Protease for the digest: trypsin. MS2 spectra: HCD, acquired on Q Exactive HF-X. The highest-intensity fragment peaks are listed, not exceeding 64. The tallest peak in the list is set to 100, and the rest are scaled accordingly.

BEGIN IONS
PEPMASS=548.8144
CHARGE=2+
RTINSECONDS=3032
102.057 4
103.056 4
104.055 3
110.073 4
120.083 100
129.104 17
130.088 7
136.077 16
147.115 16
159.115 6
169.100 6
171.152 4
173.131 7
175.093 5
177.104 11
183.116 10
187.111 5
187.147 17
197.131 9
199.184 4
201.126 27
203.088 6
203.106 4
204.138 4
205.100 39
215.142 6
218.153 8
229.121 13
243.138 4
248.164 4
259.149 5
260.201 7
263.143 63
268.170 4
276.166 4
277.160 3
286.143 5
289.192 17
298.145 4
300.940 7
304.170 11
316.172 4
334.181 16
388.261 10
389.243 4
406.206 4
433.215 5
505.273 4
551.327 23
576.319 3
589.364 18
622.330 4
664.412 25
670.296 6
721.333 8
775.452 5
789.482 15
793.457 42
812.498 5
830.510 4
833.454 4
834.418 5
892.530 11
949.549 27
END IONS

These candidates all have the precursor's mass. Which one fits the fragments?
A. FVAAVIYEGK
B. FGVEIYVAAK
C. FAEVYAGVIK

B
Match counts for b and y ions: 3 for A, 13 for B and 3 for C.

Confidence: 99%
Ions assigned:
| m/z | ion |
|---|---|
| 102.057 | imm E |
| 120.083 | imm F |
| 129.104 | y1-18 |
| 130.088 | y1-17 |
| 136.077 | imm Y |
| 147.115 | y1 |
| 177.104 | a2 |
| 201.126 | y2-17 |
| 205.100 | b2 |
| 215.142 | int EI-28 |
| 218.153 | y2 |
| 229.121 | int VE |
| 243.138 | int EI |
| 263.143 | int YV |
| 276.166 | y5^2+ |
| 277.160 | int IY |
| 286.143 | int GVE |
| 289.192 | y3 |
| 304.170 | b3 |
| 334.181 | int YVA |
| 388.261 | y4 |
| 406.206 | int EIY |
| 433.215 | b4 |
| 505.273 | int VEIY |
| 551.327 | y5 |
| 664.412 | y6 |
| 775.452 | y7-18 |
| 793.457 | y7 |
| 892.530 | y8 |
| 949.549 | y9 |